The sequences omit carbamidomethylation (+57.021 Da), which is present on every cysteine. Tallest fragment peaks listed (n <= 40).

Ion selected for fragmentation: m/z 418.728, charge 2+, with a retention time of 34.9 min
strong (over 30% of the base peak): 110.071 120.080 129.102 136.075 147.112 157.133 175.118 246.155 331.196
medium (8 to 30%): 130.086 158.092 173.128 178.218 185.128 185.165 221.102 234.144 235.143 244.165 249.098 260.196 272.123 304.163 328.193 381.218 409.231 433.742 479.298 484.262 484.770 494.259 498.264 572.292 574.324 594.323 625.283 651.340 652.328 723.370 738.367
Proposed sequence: LASAYPSK (almost certain)
Modified residues: none | Chemical formula: C38H61N9O12 | Explained intensity: 45% | Backbone bonds with an ion: 6 of 7 | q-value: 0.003 | Species: Homo sapiens | Neutral mass: 835.441 Da
Peaks accounted for:
147.112: y1+
234.144: y2+
331.196: y3+
494.259: y4+
652.328: y6+
723.370: y7+
185.128: b2+
129.102: y1-H2O+
130.086: y1-NH3+
157.133: a2+
244.165: a3+
136.075: immonium Y

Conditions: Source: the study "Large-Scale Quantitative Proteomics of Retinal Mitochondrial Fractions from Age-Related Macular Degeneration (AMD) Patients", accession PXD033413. Sample from Homo sapiens. Recorded for this sample: material: retinal pigment epithelium, organelle-enriched fraction; clinical group: early AMD (Minnesota Grading System stage 2). Proteins were cut into peptides with trypsin. The peptides were measured on Orbitrap Fusion Lumos.